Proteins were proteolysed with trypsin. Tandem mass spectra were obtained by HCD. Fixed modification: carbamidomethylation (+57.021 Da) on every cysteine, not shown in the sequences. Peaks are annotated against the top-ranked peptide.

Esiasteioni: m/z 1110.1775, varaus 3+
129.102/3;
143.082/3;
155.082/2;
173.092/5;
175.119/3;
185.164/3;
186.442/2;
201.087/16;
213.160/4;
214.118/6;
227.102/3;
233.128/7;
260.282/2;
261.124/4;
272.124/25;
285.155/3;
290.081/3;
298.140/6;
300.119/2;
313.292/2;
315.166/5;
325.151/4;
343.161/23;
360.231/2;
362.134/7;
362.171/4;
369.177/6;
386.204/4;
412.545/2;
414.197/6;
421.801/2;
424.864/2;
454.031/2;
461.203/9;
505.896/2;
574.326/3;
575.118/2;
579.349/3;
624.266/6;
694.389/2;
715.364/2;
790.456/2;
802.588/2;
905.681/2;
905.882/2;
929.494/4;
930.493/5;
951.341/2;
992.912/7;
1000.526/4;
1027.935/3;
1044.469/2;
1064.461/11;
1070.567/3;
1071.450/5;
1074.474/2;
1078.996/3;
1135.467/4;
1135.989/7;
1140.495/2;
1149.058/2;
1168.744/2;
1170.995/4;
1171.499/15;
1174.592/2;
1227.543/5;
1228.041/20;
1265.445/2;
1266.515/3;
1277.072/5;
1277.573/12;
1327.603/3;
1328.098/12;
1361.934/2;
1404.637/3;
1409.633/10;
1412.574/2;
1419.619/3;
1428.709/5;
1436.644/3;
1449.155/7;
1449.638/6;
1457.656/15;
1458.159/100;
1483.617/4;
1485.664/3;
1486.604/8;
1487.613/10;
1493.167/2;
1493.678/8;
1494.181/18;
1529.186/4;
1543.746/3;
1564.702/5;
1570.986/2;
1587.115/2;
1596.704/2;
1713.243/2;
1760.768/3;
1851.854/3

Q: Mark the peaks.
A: 175.119 = y1 +R; 1064.461 = y9; 1266.515 = y11 +SD; 1486.604 = y13 +GY; 1027.935 = y18 2+; 1071.450 = y19 2+ +S; 1135.989 = y20 2+ +Q(+0.98); 1171.499 = y21 2+ +A; 1228.041 = y22 2+ +L; 1277.573 = y23 2+ +V; 1328.098 = y24 2+ +T; 1409.633 = y25 2+ +Y; 1458.159 = y26 2+ +P; 1493.678 = y27 2+ +A; 1529.186 = y28 2+ +A; 1564.702 = y29 2+ +A; 201.087 = b2 +AE; 272.124 = b3 +A; 343.161 = b4 +A; 414.197 = b5 +A; 1412.574 = y12-NH3; 1449.155 = y26-H2O 2+; 1449.638 = y26-NH3 2+; 325.151 = b4-H2O; 173.092 = a2; 315.166 = a4; 386.204 = a5; 143.082 = internal AA; 185.164 = internal VL-CO; 213.160 = internal VL; 214.118 = internal AAA; 233.128 = internal PY-CO; 261.124 = internal PY; 362.171 = internal PYT; 574.326 = internal PYTVL; 1487.613 = y13 M+1; 1494.181 = y27 2+ M+1

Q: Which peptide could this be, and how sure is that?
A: AEAAAPYTVLAQ(+0.98)SAPREDGYSDASGFGYCFR [85%]